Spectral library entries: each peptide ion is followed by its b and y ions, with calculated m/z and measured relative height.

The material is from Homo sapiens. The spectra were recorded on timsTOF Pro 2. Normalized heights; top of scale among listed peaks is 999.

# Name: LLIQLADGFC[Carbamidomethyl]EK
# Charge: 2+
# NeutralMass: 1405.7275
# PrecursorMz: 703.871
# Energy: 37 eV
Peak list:
1180.567		769 <y10>
1067.483		381 <y9>
939.424		979 <y8>
826.340		993 <y7>
824.488		223 <b8>
755.303		769 <y6>
652.439		565 <b6>
640.276		769 <y5>
583.254		559 <y4>
468.318		999 <b4>
340.259		59 <b3>
//

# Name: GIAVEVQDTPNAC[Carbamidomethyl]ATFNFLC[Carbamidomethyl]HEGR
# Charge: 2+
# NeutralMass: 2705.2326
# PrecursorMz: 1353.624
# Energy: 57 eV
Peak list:
1355.626		624 <b13>
1351.621		513 <y11>
1032.468		171 <y8>
913.463		177 <b9>
812.415		999 <b8>
771.357		397 <y6>
697.388		568 <b7>
658.273		248 <y5>
498.242		497 <y4>
//

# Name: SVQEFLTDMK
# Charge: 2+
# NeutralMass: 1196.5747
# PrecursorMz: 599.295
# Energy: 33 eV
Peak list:
1011.482		725 <y8>
883.423		828 <y7>
754.380		748 <y6>
607.312		531 <y5>
494.228		988 <y4>
393.180		599 <y3>
315.166		531 <b3>
278.153		999 <y2>
//

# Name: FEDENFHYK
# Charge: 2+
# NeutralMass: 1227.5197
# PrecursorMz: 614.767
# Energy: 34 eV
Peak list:
1082.421		206 <b8>
1081.458		783 <y8>
952.416		864 <y7>
919.358		150 <b7>
837.389		474 <y6>
782.299		268 <b6>
708.346		437 <y5>
635.231		272 <b5>
594.303		470 <y4>
521.188		167 <b4>
447.235		999 <y3>
392.145		229 <b3>
310.176		202 <y2>
277.118		352 <b2>
//

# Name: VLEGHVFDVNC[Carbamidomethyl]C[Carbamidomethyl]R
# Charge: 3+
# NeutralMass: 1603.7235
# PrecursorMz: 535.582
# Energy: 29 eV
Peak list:
1069.455		227 <y8>
996.515		391 <b9>
970.387		747 <y7>
897.446		906 <b8>
823.319		345 <y6>
782.420		566 <b7>
753.335		469 <y12²⁺>
708.292		546 <y5>
696.793		999 <y11²⁺>
635.351		711 <b6>
632.271		608 <y10²⁺>
609.223		793 <y4>
603.761		556 <y9²⁺>
536.283		572 <b5>
495.180		309 <y3>
449.227		51 <b8²⁺>
399.224		654 <b4>
//

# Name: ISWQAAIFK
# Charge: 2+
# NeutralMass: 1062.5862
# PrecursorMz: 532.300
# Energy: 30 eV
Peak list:
950.509		999 <y8>
863.477		271 <y7>
677.398		372 <y6>
549.340		426 <y5>
478.302		775 <y4>
294.181		899 <y2>
//

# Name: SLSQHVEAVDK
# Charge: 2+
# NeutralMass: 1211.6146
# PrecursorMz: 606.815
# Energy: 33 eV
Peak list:
1066.516		223 <b10>
1012.506		469 <y9>
951.489		131 <b9>
925.474		231 <y8>
852.421		118 <b8>
797.415		273 <y7>
781.384		553 <b7>
660.356		999 <y6>
652.341		191 <b6>
561.288		359 <y5>
553.273		231 <b5>
432.245		364 <y4>
262.140		443 <y2>
//

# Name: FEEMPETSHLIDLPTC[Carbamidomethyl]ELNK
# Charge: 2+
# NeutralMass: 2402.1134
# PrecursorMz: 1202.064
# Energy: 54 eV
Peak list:
1315.693		410 <y11>
1202.609		705 <y10>
1201.519		294 <b10>
1089.525		999 <y9>
974.498		493 <y8>
861.413		746 <y7>
764.361		301 <y6>
663.313		637 <y5>
406.161		828 <b3>
374.240		322 <y3>
//

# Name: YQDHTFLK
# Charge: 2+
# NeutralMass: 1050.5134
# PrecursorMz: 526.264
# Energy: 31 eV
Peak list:
905.415		635 <b7>
888.457		216 <y7>
792.331		560 <b6>
760.399		452 <y6>
645.372		574 <y5>
645.263		338 <b5>
544.215		371 <b4>
508.313		999 <y4>
407.265		763 <y3>
407.156		783 <b3>
292.129		925 <b2>
//